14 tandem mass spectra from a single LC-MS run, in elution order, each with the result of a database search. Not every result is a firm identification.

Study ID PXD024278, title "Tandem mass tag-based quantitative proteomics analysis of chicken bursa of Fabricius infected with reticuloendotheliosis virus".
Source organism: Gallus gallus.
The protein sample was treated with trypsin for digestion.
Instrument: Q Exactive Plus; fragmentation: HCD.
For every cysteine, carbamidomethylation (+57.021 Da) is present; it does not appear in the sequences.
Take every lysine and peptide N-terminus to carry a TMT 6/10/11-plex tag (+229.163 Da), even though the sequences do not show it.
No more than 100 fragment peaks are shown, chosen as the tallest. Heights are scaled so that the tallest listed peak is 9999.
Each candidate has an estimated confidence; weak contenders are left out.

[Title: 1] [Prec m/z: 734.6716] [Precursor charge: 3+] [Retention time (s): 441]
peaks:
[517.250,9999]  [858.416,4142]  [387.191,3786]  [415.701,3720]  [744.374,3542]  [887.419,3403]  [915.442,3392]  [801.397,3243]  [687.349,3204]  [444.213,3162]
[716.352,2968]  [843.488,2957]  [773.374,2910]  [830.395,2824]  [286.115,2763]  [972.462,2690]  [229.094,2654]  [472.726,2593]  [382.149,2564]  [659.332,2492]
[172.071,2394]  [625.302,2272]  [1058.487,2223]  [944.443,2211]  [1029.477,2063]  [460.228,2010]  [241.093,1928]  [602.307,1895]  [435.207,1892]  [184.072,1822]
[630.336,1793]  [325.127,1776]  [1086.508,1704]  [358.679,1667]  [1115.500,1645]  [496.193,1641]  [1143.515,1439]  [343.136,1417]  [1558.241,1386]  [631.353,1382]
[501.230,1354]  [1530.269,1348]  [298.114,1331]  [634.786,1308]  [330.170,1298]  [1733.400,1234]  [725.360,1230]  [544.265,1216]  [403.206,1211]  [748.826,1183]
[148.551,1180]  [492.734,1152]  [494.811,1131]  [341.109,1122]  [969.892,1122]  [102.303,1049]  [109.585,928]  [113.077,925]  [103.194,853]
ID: no peptide assigned

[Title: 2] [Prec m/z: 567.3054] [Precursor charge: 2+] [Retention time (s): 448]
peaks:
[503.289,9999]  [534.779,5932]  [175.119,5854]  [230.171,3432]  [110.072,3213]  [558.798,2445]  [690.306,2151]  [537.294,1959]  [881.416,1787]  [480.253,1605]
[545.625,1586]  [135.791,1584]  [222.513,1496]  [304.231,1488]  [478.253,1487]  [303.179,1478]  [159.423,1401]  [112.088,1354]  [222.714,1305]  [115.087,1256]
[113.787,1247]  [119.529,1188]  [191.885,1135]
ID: unidentified

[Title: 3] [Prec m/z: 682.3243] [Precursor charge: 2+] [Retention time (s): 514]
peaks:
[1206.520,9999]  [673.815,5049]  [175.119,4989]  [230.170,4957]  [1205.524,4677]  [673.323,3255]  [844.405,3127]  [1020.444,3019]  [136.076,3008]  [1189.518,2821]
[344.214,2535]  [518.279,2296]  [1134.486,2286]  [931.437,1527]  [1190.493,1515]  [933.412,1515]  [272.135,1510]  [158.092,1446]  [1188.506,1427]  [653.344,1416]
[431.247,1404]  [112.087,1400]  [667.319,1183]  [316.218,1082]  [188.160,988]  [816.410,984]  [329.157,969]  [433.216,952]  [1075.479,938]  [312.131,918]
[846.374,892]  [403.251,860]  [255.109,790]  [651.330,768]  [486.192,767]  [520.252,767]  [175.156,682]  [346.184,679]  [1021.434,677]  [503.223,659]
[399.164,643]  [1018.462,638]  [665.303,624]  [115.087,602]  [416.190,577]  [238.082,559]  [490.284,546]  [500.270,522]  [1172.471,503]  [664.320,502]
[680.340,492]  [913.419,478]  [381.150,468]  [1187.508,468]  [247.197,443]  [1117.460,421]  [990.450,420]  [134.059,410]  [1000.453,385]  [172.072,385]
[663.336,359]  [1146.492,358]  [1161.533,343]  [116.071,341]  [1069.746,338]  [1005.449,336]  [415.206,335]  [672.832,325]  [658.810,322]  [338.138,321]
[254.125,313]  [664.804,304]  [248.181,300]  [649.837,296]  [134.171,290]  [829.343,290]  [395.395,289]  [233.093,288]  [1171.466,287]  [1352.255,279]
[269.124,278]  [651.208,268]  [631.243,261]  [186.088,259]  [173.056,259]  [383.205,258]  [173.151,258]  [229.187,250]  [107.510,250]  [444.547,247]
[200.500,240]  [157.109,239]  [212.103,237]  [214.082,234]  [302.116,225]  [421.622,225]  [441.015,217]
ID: unidentified

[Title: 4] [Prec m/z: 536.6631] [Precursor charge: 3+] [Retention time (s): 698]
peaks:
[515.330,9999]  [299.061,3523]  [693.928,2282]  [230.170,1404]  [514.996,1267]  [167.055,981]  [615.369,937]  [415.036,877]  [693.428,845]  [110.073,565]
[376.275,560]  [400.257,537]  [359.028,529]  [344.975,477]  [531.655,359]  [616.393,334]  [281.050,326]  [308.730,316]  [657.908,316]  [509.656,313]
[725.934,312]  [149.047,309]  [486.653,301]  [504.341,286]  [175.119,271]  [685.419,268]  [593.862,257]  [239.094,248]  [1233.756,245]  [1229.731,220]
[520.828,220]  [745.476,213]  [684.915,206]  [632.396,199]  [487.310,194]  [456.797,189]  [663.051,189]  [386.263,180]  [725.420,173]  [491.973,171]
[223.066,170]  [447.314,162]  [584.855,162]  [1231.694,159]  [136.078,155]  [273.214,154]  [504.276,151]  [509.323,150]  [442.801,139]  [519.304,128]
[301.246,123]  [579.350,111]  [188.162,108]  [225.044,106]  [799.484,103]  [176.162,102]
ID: M[+15.9949]KELQQK, probability 0.90
Elemental formula: C62[13C]12H129N14[15N]3O19S
Mass error: -0.6 ppm
Bonds covered: 5 of 6
Annotated peaks:
- parent-CH4SO+++, 515.330
- cleaved tag, 230.170
- y3-NH3, 615.369
- y1, 376.275
- y6++, 616.393
- y2, 504.341
- y4, 745.476
- y3, 632.396
- y2-NH3, 487.310

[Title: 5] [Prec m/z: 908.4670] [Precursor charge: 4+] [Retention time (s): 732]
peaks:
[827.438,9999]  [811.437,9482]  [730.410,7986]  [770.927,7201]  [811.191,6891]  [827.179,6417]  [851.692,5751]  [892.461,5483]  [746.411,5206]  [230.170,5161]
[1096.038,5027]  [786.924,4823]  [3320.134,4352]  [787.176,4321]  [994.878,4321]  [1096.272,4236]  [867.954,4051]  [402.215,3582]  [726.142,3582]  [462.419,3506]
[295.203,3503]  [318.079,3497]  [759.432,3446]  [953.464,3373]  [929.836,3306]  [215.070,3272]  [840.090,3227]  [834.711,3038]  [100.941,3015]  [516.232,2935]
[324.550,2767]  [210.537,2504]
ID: none found

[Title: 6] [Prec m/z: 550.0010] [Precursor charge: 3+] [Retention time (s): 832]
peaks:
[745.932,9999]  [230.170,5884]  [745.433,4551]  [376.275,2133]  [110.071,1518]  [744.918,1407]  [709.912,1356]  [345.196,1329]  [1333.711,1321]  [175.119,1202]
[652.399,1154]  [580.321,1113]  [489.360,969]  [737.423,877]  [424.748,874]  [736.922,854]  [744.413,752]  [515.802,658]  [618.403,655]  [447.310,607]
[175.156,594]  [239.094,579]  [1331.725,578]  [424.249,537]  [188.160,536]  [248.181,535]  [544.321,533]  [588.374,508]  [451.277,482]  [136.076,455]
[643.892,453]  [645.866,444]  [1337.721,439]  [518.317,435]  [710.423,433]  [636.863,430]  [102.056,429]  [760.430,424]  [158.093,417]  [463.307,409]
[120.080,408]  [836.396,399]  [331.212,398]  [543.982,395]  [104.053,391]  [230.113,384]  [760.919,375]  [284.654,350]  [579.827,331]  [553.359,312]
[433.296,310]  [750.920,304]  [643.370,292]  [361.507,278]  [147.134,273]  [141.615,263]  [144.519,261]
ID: DQAKEELK, probability 0.90
Elemental formula: C64[13C]12H129N14[15N]3O22
Mass error: -0.0 ppm
Bonds covered: 6 of 7
Annotated peaks:
- cleaved tag, 230.170
- y1, 376.275
- b1, 345.196
- y7++, 652.399
- b6++, 580.321
- y2, 489.360
- b5++, 515.802
- y3, 618.403
- parent-NH3+++, 544.321
- y6++, 588.374
- b4++, 451.277
- y7-NH3++, 643.892
- b7++, 636.863
- imm. E, 102.056

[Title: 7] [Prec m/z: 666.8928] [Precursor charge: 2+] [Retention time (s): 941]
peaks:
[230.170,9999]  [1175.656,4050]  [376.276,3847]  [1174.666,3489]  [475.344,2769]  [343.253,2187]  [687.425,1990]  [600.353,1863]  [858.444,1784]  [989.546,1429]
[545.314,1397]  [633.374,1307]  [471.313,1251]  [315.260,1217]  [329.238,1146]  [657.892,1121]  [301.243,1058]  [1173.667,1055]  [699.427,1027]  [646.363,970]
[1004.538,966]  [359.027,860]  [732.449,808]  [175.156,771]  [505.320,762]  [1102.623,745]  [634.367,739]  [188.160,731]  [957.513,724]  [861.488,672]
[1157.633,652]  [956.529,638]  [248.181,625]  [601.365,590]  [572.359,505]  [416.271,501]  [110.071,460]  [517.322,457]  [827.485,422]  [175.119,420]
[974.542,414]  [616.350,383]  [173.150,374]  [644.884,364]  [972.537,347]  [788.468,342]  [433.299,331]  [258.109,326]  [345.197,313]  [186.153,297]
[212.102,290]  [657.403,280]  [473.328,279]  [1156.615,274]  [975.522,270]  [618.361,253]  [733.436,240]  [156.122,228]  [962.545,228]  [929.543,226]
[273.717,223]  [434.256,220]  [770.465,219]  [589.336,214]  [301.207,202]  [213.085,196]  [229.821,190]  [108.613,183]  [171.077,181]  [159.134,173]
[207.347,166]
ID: VSETPDVK, probability 0.75 / something else, probability 0.25
Annotated peaks:
- cleaved tag, 230.170
- y1, 376.276
- y2, 475.344
- y4, 687.425
- b6, 858.444
- b3, 545.314
- b1, 329.238
- parent-H2O++, 657.892
- a1, 301.243
- b4, 646.363
- y7, 1004.538
- b7, 957.513
- y3-H2O, 572.359
- b2, 416.271
- a3, 517.322
- y5, 788.468
- y5-H2O, 770.465

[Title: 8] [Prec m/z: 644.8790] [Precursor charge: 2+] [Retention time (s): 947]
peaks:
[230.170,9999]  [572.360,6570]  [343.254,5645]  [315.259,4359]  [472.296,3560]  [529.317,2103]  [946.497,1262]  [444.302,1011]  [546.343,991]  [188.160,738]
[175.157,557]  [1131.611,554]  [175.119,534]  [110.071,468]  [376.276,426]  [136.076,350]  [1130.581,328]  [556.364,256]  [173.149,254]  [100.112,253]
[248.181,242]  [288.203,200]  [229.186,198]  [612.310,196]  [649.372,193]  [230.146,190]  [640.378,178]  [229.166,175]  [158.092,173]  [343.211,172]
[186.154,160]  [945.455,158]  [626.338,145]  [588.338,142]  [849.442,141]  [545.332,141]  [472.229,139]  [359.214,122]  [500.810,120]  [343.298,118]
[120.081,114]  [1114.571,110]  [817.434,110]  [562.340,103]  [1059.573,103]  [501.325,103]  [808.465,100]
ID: LPAESGEK, probability 0.65 / something else, probability 0.35
Annotated peaks:
- cleaved tag, 230.170
- b1, 343.254
- a1, 315.259
- y7, 946.497
- y1, 376.276
- y4, 649.372
- b4, 640.378
- y6, 849.442
- y3, 562.340

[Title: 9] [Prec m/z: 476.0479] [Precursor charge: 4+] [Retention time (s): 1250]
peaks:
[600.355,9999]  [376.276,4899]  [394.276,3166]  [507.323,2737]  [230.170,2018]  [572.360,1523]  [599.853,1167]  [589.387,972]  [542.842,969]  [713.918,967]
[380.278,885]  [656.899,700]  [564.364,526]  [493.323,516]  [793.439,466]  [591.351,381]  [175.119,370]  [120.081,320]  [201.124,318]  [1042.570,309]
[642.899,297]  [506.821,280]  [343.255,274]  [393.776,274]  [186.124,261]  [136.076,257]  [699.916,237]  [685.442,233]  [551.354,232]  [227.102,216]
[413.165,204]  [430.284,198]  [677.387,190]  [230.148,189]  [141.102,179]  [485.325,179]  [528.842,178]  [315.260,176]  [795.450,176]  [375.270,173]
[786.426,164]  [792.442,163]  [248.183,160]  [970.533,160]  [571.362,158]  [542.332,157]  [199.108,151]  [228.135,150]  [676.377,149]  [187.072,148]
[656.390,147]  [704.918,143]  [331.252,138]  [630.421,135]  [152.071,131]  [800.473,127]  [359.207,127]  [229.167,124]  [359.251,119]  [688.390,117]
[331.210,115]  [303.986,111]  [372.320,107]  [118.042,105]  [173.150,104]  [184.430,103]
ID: no reliable match

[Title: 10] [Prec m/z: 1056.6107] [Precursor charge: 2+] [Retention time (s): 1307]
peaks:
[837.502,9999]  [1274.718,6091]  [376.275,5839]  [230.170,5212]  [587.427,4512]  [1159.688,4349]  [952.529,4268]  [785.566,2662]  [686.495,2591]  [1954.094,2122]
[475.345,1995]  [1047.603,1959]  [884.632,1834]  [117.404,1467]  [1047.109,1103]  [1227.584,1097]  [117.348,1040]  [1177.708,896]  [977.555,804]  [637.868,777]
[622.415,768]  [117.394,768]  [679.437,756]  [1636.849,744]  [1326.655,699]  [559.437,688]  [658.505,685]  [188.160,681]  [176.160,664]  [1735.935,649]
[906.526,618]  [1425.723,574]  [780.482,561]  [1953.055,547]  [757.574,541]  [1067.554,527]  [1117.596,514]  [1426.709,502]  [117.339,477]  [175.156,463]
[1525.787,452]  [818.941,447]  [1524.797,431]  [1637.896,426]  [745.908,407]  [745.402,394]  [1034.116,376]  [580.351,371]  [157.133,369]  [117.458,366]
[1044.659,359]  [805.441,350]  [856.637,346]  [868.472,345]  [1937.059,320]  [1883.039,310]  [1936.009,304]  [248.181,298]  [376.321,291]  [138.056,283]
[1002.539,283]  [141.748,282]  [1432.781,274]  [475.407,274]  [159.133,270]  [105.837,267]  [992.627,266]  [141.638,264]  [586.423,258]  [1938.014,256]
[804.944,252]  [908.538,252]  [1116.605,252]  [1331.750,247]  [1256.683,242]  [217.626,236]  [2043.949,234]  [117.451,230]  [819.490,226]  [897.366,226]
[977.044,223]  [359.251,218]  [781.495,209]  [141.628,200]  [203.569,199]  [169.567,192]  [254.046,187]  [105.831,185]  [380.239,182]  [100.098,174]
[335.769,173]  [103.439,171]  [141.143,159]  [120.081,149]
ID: not identified

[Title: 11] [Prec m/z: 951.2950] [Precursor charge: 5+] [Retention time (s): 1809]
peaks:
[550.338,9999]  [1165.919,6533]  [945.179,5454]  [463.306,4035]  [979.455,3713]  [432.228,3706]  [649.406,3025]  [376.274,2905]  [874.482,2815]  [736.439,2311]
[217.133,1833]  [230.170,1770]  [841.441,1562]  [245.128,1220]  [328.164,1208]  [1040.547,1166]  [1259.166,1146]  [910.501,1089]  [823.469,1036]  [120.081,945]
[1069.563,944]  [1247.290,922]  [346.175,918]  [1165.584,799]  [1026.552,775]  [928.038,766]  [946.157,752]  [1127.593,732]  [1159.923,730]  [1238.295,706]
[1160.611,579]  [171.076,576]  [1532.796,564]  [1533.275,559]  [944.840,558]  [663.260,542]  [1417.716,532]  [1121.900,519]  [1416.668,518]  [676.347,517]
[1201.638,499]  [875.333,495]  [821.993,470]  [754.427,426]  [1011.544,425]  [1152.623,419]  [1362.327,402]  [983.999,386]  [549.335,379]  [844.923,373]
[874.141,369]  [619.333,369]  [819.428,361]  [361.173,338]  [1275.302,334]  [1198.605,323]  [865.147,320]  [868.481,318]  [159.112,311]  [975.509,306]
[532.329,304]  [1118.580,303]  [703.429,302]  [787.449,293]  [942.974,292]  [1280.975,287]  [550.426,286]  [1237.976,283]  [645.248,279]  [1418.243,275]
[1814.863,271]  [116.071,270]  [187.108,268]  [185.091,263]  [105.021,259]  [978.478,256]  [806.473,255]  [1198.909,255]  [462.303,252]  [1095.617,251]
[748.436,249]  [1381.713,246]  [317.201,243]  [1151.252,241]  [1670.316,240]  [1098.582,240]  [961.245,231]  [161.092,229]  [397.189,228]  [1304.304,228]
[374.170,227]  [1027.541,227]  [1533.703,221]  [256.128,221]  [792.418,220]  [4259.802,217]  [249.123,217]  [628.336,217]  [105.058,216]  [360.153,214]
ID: unknown

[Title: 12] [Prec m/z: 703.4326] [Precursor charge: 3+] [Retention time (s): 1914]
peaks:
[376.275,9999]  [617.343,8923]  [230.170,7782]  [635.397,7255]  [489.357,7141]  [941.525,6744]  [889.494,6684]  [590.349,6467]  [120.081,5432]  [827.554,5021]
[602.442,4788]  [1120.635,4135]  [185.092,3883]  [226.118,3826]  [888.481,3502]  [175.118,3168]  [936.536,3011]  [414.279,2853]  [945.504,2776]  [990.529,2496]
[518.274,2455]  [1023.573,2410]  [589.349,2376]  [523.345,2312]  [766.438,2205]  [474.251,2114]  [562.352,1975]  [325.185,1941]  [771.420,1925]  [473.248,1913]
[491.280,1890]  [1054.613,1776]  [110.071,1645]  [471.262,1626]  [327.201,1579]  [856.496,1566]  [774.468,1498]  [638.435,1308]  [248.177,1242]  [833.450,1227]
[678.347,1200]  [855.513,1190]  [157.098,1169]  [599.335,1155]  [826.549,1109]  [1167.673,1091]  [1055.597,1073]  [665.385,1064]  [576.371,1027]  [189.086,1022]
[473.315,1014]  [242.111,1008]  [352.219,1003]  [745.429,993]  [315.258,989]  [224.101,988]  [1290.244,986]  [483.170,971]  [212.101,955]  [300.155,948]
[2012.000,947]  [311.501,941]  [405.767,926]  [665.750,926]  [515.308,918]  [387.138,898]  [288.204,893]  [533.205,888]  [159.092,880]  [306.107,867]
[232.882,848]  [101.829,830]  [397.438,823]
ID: NSSVPGLGIINPQIIK, probability 0.99
Elemental formula: C90[13C]8H168N22[15N]2O26
Mass error: -0.5 ppm
Bonds covered: 10 of 15
Annotated peaks:
- y1, 376.275
- b4, 617.343
- cleaved tag, 230.170
- y2, 489.357
- b8, 941.525
- y5, 827.554
- y3, 602.442
- y5++, 414.279
- b3, 518.274
- a4, 589.349
- int(INP), 325.185
- b6, 771.420
- b9, 1054.613
- b4-H2O, 599.335
- b10, 1167.673
- y5-NH3++, 405.767

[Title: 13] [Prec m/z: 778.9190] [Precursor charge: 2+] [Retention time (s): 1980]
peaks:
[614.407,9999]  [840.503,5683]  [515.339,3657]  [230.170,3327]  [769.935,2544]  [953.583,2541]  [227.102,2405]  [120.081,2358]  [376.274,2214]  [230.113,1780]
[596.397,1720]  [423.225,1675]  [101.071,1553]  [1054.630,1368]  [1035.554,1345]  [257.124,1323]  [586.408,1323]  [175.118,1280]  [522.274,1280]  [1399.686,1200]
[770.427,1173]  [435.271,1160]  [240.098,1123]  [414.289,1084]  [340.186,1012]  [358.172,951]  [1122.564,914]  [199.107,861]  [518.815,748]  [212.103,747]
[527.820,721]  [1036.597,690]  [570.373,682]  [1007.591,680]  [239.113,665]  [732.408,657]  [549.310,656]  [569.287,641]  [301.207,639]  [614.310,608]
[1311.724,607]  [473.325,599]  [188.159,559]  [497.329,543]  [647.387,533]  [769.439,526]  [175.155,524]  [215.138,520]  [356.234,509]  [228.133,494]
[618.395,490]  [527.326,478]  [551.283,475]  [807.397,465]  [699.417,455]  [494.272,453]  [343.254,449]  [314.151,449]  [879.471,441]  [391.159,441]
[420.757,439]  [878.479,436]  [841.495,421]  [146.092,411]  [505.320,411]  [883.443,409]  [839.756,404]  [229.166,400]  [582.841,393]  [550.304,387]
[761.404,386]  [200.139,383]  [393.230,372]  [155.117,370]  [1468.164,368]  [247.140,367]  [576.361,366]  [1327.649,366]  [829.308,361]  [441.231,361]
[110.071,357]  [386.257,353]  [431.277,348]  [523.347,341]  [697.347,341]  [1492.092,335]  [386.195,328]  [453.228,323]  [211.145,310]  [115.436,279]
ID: YEPIFQDIFR, probability 0.85 / something else, probability 0.15
Elemental formula: C72[13C]4H110N15[15N]O19
Mass error: -0.2 ppm
Bonds covered: 7 of 9
Annotated peaks:
- cleaved tag, 230.170
- imm. F, 120.081
- imm. Q, 101.071
- y8, 1035.554
- y1, 175.118
- b2, 522.274
- y3, 435.271
- b7, 1122.564
- b4, 732.408
- a2, 494.272
- b5, 879.471
- y4, 550.304
- b1, 393.230

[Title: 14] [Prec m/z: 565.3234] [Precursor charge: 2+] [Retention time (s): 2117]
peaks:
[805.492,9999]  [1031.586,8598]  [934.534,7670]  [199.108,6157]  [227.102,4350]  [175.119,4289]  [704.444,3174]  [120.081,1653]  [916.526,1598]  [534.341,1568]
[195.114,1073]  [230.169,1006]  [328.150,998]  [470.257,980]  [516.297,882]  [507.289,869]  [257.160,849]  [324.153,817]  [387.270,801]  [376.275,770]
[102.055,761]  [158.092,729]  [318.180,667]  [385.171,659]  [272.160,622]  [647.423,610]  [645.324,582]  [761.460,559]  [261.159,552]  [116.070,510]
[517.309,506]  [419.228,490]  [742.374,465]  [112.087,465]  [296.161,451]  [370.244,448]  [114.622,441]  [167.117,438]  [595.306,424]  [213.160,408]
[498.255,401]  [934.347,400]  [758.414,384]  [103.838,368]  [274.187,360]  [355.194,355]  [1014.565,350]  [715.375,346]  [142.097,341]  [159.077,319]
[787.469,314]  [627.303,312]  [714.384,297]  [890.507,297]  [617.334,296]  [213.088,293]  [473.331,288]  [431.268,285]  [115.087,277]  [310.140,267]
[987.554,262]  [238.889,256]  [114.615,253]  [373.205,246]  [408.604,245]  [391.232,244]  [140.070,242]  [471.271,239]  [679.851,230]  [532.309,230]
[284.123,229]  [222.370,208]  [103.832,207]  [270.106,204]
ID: unidentified